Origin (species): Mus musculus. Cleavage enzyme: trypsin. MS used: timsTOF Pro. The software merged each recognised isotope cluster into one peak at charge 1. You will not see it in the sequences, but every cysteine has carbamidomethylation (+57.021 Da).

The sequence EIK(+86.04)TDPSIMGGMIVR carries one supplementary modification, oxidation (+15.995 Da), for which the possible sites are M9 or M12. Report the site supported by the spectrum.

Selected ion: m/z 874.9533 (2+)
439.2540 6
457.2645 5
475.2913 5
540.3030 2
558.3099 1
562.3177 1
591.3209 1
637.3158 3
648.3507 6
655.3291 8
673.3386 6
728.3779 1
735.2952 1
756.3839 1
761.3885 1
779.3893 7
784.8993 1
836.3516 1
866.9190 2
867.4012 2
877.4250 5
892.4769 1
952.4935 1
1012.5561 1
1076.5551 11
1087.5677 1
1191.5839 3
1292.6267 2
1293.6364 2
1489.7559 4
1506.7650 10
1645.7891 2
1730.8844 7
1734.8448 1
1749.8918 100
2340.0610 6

The modification is placed on M12, which gives EIK(+86.04)TDPSIMGGM(+15.99)IVR. ion(s): y5 at 591.3209 and y6 at 648.3507 | fits: M12 | does not fit: M9.

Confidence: good
Marked peaks: 439.2540 = b3-H2O | 457.2645 = b3 | 540.3030 = b4-H2O | 558.3099 = b4 | 591.3209 = y5 | 648.3507 = y6 | 655.3291 = b5-H2O | 673.3386 = b5 | 779.3893 = y7 | 892.4769 = y8 | 952.4935 = b8-H2O | 1012.5561 = y10-CH4SO | 1076.5551 = y10 | 1191.5839 = y11 | 1292.6267 = y12 | 1293.6364 = y12 13C | 1489.7559 = y13-NH3 | 1506.7650 = y13